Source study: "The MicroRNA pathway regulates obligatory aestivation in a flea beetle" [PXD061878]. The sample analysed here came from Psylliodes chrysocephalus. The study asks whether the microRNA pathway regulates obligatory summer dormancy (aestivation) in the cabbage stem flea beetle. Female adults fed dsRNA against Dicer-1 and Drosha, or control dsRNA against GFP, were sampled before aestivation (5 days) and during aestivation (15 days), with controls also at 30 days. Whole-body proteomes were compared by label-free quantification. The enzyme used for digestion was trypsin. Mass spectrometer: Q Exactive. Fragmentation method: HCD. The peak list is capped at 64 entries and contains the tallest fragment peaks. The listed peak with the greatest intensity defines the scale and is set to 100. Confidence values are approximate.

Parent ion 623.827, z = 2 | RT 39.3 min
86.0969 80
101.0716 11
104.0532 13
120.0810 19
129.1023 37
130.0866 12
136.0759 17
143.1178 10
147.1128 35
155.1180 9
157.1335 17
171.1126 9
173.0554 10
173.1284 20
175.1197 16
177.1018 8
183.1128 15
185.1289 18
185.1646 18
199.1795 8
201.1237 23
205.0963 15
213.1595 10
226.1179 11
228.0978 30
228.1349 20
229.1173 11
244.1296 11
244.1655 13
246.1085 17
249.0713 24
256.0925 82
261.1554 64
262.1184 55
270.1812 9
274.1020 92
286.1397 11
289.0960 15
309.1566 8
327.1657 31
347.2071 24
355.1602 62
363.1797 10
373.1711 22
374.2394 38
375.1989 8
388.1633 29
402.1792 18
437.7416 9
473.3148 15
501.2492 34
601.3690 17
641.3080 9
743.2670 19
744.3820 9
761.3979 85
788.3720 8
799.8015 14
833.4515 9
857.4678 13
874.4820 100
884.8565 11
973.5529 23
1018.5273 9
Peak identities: 147.11: y_1 +K | 261.16: y_2 +N | 374.24: y_3 +I | 601.37: y_5 +QV | 761.40: y_6 +C[Carbamidomethyl] | 874.48: y_7 +L | 437.74: y_7++ | 973.55: y_8 +V | 173.06: b_2 +DG | 274.10: b_3 +T | 373.17: b_4 +V | 129.10: y_1-H2O | 130.09: y_1-NH3 | 244.13: y_2-NH3 | 256.09: b_3-H2O | 355.16: b_4-H2O | 246.11: a_3 | 173.13: internal TV-CO | 183.11: internal TV-H2O | 185.16: internal VL-CO | 201.12: internal TV | 213.16: internal VL | 228.13: internal QV | 289.10: internal C[Carbamidomethyl]Q | 388.16: internal C[Carbamidomethyl]QV | 402.18: internal LC[Carbamidomethyl]Q | 501.25: internal VLC[Carbamidomethyl]Q | 86.10: immonium L/I | 101.07: immonium Q
Proposed sequence: DGTVLC[Carbamidomethyl]QVINK - 0.99
Modifications: carbamidomethylation on C6
Elemental formula: C52H91N15O18S
Calculated monoisotopic mass: 1245.6387 Da
Explained intensity: 66%
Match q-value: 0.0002
Source protein: Calponin-homology (CH) domain-containing protein (PSYICH_LOCUS7591, A0A9P0CUG5)
Residues the ladder does not order: D1-G2, Q7-V8